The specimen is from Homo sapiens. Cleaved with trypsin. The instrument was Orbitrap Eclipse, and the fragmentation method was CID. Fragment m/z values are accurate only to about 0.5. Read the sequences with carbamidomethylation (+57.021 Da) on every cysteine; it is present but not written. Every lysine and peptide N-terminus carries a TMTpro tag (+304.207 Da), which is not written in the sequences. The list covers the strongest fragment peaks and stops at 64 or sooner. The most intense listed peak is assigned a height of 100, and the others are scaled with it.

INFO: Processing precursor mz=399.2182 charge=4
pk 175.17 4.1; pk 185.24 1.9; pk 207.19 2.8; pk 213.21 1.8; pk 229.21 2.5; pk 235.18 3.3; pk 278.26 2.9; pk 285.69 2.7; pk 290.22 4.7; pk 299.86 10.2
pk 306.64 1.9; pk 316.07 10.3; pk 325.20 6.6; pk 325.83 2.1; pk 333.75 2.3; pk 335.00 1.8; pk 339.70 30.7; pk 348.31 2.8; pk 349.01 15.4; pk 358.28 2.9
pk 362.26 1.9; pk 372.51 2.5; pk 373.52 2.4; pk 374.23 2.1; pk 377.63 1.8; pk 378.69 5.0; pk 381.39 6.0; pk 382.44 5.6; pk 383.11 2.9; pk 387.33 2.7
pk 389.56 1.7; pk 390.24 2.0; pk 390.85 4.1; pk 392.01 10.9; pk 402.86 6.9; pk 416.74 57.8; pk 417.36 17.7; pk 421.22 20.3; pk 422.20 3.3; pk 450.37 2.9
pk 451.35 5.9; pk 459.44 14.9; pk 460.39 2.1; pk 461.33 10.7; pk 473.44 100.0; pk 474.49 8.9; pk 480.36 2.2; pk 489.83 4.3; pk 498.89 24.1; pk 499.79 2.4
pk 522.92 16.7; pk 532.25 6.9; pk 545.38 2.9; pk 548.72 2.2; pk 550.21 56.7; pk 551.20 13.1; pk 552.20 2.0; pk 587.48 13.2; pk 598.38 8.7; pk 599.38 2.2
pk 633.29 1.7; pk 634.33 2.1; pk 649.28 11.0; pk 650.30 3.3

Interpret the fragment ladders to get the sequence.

Precursor neutral mass is 1592.844 Da (m/z 399.2182, charge state 4+).

Reading the y ions from the C-terminus, with water plus a proton (19.018) as the start:
y1 175.17: +156.15 = R
y2 290.22: +115.05 = D
y3 421.22: +131.00 = M
y4 550.21: +128.99 = E
y5 649.28: +99.07 = V
Last y ion to MH+: 944.57 = a gap, left open

Stepping through the b ions from the N-terminus, beginning from a proton (1.007):
b1 362.26: +361.25 = G with the terminal +304.21
b2 461.33: +99.07 = V
b3 598.38: +137.05 = H

Across the two ladders, b 598.38 to the complement of y 649.28: 347.20 = a gap, left open

Result: GVH[347.20]VEMDR, incomplete where a mass is shown.

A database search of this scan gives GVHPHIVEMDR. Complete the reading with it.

- PHI: calculated 347.196, observed 347.20
Total: 1592.842 Da calculated, 1592.844 Da from the precursor.

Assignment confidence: 99%
Fragment matches: 175.17 y1 +R; 290.22 y2 +D; 421.22 y3 +M; 550.21 y4 +E; 649.28 y5 +V; 325.20 y5 2+; 450.37 y7 2+ +HI; 498.89 y8 2+ +P; 362.26 b1 +G; 461.33 b2 +V; 598.38 b3 +H; 299.86 b3 2+; 416.74 b5 2+ +PH; 473.44 b6 2+ +I; 522.92 b7 2+ +V; 349.01 b7 3+; 587.48 b8 2+ +E; 392.01 b8 3+; 532.25 y4-H2O; 316.07 b6 3+ or y5-H2O 2+; 422.20 y3 isotope; 551.20 y4 isotope; 599.38 b3 isotope; 650.30 y5 isotope